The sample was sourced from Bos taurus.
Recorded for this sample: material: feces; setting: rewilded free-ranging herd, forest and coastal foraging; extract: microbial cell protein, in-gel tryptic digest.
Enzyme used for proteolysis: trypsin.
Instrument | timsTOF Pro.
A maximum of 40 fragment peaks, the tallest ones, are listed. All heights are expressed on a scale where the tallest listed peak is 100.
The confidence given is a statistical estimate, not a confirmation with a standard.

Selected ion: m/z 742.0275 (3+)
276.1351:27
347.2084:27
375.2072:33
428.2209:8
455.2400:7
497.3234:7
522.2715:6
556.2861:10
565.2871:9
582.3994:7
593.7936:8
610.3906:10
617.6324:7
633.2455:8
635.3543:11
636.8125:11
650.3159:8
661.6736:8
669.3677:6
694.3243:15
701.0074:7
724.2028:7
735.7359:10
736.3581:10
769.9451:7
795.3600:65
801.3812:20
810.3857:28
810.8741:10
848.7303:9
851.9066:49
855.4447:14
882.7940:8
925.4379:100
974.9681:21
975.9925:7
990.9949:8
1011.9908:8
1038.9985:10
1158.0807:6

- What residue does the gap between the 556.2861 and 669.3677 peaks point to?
  For a gap of 113.0816, the match is leucine or isoleucine (L/I), with residue mass 113.0841.

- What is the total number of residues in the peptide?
  Length: 21 residues.

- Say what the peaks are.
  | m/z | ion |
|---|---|
| 455.2400 | y4 |
| 556.2861 | y5 |
| 669.3677 | y6 |
| 855.4447 | y8 |
| 428.2209 | y8^2 |
| 636.8125 | y13^2 |
| 694.3243 | y14^2 |
| 795.3600 | y15^2 |
| 851.9066 | y16^2 |
| 925.4379 | y17^2 |
| 974.9681 | y18^2 |
| 650.3159 | y18^3 |
| 1038.9985 | y20^2 |
| 276.1351 | b3 |
| 375.2072 | b4 |
| 522.2715 | b5 |
| 635.3543 | b6 |
| 347.2084 | a4 |
| 736.3581 | parent-17^3 |

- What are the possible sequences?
  - FGAVFLW[Oxidation]DSGSSVGEITGHNK | 90%